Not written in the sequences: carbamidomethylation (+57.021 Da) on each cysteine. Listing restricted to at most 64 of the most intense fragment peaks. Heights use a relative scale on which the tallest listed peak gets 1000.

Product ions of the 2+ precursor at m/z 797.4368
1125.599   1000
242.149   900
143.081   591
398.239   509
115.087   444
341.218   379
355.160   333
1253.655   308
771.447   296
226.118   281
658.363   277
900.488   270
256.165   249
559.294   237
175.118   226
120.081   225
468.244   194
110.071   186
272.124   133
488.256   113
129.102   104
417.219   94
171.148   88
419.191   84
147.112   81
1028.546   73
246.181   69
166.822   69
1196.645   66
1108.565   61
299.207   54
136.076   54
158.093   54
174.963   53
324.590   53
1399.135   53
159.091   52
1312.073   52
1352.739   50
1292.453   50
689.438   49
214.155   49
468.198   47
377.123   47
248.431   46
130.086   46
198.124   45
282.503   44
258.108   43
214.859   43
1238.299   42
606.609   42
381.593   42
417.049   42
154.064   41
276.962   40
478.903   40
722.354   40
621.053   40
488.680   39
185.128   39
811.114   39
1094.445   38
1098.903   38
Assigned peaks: a1 115.087; b1 143.081; y1-NH3 158.093; y1 175.118; PQ-CO internal 198.124; a2 214.155; PQ internal 226.118; b2 242.149; VVG internal 256.165; QE internal 258.108; b3 341.218; PQE internal 355.160; b4 398.239; y3 417.219; PQEI internal 468.244; y4 488.256; y5 559.294; y6 658.363; y7 771.447; y8 900.488; y9 1028.546; y10-NH3 1108.565; y10 1125.599; y11 1196.645; y12 1253.655
Leading candidate: [+43.0058]-VVVGAPQEIVAANQR
Probability: 0.99
Calculated monoisotopic mass: 1592.8635 Da; Precursor error: -2.8 ppm; Neutral mass: 1592.859 Da; Order not shown by the fragments: N13-Q14

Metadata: Biological source: Homo sapiens. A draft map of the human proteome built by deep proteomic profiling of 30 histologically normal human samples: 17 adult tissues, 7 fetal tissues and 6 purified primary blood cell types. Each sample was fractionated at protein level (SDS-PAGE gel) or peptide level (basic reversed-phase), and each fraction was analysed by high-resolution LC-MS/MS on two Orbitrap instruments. Experimental condition: clinical group: histologically normal; time: adult; material: monocytes; extract: basic reversed-phase peptide fractionation; method: basic reversed-phase fractionation, LTQ Orbitrap Velos; fraction: 11. The protein sample was treated with trypsin for digestion. Fragmentation | HCD.